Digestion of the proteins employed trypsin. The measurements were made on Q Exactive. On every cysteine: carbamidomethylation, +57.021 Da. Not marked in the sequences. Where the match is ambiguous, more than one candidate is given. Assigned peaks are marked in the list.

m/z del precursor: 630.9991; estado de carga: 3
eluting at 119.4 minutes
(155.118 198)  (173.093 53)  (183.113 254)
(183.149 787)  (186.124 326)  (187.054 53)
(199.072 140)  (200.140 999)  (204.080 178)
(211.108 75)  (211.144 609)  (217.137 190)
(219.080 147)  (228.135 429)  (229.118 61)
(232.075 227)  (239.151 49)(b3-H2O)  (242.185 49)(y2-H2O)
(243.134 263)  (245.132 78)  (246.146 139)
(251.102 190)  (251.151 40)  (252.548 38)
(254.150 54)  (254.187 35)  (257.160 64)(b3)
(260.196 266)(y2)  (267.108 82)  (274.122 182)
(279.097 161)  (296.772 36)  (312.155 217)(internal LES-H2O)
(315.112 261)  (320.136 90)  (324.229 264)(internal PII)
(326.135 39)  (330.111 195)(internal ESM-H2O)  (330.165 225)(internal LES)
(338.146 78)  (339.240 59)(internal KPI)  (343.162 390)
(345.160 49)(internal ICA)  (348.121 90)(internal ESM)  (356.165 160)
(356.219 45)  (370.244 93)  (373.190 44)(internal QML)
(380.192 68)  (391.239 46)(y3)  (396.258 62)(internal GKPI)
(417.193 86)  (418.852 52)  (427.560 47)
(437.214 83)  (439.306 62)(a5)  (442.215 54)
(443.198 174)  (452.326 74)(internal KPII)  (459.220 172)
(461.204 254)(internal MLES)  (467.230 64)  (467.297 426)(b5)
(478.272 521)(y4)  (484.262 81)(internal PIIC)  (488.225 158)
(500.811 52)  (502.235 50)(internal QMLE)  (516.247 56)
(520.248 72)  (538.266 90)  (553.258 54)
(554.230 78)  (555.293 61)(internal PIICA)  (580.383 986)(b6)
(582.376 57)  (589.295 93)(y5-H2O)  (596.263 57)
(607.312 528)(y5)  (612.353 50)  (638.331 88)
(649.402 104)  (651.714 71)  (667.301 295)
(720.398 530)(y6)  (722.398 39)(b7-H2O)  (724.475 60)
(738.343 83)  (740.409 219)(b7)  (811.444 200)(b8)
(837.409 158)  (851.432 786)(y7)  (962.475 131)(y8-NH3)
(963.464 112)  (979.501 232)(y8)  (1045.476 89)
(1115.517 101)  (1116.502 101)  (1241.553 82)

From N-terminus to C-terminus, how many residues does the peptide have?
Residue count: 17.

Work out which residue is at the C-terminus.
Residue: lysine (K).

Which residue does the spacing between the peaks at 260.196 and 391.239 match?
The gap comes to 131.043. The residue that fits is methionine (M), residue mass 131.040.

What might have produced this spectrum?
AGKPIICATQMLESMIK - 0.98

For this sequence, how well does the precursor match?
From the calculated m/z, 630.9998, an error of -1.2 ppm follows.

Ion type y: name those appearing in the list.
y2, y3, y4, y5, y6, y7 and y8.

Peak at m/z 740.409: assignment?
Assignment for m/z 740.409: b7, i.e. the first 7 residues (AGKPIIC), charge 1+.